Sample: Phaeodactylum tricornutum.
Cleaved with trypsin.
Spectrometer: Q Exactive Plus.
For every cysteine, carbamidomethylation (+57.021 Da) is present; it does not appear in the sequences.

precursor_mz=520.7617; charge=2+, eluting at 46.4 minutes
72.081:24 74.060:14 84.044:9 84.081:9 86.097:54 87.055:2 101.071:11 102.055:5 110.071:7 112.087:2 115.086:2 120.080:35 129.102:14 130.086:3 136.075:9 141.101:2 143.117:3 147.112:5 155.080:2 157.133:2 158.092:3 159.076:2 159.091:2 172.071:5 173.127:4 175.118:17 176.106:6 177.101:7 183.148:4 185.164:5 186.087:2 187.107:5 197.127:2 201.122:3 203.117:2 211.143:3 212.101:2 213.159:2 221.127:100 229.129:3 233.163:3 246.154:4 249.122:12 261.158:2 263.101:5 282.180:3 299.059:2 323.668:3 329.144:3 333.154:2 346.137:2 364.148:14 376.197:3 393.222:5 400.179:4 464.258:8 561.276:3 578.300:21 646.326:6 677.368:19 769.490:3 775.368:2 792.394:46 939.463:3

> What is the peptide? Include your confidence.
TFDVNAFAR
ID confidence: 99%

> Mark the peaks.
72.081: imm(V), 74.060: a1, 87.055: imm(N), 112.087: imm(R-NH3), 120.080: imm(F), 158.092: y1-NH3, 175.118: y1, 186.087: internal NA, 221.127: a2, 229.129: y2-NH3, 246.154: y2, 249.122: b2, 263.101: internal FD, 329.144: internal DVN, 333.154: internal NAF, 346.137: b3-H2O, 364.148: b3, 376.197: y3-NH3, 393.222: y3, 400.179: internal DVNA, 464.258: y4, 561.276: y5-NH3, 578.300: y5, 677.368: y6, 775.368: y7-NH3, 792.394: y7, 939.463: y8

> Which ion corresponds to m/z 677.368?
m/z 677.368 corresponds to y6, i.e. the last 6 residues (VNAFAR), charge 1+.

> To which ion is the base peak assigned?
At m/z 221.127: a2, corresponding to the first 2 residues (TF), charge 1+, minus CO.